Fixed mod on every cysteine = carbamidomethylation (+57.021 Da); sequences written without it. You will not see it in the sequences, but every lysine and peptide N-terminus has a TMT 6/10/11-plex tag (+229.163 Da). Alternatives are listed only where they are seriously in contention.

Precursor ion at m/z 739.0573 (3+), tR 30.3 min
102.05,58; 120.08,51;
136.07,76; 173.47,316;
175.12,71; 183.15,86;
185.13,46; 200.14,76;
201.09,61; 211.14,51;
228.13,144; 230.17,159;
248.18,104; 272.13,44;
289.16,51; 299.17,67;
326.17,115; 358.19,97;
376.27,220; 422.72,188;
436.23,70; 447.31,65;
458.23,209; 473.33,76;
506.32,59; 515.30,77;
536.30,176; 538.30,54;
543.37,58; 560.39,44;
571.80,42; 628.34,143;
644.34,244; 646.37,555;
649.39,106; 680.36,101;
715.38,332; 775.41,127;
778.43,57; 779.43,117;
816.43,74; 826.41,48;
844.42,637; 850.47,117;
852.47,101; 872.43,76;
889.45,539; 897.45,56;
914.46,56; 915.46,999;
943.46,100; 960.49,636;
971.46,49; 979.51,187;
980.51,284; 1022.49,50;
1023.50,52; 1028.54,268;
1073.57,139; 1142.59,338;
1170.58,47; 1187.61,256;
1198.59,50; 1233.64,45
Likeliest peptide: VGEEAEALNLANEPLFNR - 99%
Monoisotopic mass: 2214.1484 Da
Mass error: +0.8 ppm
Backbone bonds with an ion: 14 of 17
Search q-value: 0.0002
Protein: Autophagy-related protein 16 domain-containing protein (CTHT_0026750, G0S6M6)
Location: 217-234
Protein's organism: Chaetomium thermophilum
Order taken from the database: V1-E3, P14-L15
Fragment annotation: 102.05 = imm. E, 120.08 = imm. F, 175.12 = y1, 183.15 = internal-PL-CO, 185.13 = internal-AL, 200.14 = internal-LN-CO, 201.09 = internal-EA, 211.14 = internal-PL, 228.13 = internal-LN, 230.17 = intact tag, 272.13 = y2-NH3, 289.16 = y2, 299.17 = internal-ALN, 436.23 = y3, 515.30 = b3, 644.34 = b4, 646.37 = y5, 715.38 = b5, 775.41 = y6, 816.43 = a6, 826.41 = b6-H2O, 844.42 = b6, 872.43 = y7-NH3, 889.45 = y7, 897.45 = b7-H2O, 915.46 = b7, 943.46 = y8-NH3, 960.49 = y8, 1028.54 = b8, 1073.57 = y9, 1142.59 = b9, 1170.58 = y10-NH3, 1187.61 = y10

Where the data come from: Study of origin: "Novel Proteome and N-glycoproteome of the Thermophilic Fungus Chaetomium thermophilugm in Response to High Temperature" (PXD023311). The sample is from Thermochaetoides thermophila. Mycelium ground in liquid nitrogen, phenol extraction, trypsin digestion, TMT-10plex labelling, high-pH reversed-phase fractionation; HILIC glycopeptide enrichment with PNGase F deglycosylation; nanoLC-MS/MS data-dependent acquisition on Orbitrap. Sample details: strain: CGMCC 3.17990; material: mycelium; medium: CCM medium; time: 3 days growth; temperature: 30, 50 and 55 °C mixed in one TMT set; fraction: 9. The protease here was trypsin. Data were collected with HCD fragmentation on Q Exactive Plus.